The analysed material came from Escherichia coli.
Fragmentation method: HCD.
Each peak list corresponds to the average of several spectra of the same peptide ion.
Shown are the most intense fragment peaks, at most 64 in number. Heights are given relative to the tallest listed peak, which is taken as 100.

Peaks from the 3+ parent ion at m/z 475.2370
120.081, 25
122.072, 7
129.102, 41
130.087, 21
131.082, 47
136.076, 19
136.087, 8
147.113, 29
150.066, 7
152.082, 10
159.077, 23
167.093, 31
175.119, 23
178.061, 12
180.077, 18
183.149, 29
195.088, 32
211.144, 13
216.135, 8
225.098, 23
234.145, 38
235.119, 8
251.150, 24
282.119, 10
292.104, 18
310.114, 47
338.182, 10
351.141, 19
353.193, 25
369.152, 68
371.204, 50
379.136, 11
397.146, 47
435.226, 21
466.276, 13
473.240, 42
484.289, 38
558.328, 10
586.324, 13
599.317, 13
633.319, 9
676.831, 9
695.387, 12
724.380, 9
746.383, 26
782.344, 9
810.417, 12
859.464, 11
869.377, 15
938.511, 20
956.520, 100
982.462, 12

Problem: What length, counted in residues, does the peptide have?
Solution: Residues: 13.

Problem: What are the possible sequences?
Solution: ASDGHPIFDIHSK
Confidence: 0.99

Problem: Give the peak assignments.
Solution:
147.113	y1
234.145	y2
371.204	y3
484.289	y4
599.317	y5
746.383	y6
859.464	y7
956.520	y8
633.319	y11++
676.831	y12++
159.077	b2
129.102	y1-H2O
130.087	y1-NH3
216.135	y2-H2O
353.193	y3-H2O
466.276	y4-H2O
938.511	y8-H2O
131.082	a2
167.093	internal GH-CO
183.149	internal PI-CO
195.088	internal GH
211.144	internal PI
225.098	internal HS
235.119	internal HP
251.150	internal IH
310.114	internal DGH
338.182	internal IHS
397.146	internal SDGH
473.240	internal PIFD
586.324	internal PIFDI
120.081	immonium F

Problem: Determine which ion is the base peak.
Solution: m/z 956.520: y8, the last 8 residues (PIFDIHSK), charge 1+.